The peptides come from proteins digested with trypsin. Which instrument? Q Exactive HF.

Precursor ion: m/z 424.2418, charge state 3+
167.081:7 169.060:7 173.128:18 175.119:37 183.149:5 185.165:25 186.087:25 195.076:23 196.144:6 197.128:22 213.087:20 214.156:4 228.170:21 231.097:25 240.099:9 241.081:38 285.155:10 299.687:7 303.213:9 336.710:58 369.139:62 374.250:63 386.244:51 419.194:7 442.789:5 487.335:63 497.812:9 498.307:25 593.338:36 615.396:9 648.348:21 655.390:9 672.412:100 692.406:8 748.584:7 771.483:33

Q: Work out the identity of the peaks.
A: 175.119: y1; 303.213: y2; 374.250: y3; 487.335: y4; 615.396: y5; 672.412: y6; 336.710: y6^2; 771.483: y7; 386.244: y7^2; 442.789: y8^2; 299.687: y5-NH3^2; 655.390: y6-NH3; 498.307: y9-NH3^2; 241.081: b2-H2O; 369.139: b3-H2O; 231.097: a2; 186.087: GQ internal; 285.155: VGQ internal

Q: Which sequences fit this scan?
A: EEQLVGQIAKR [very strong]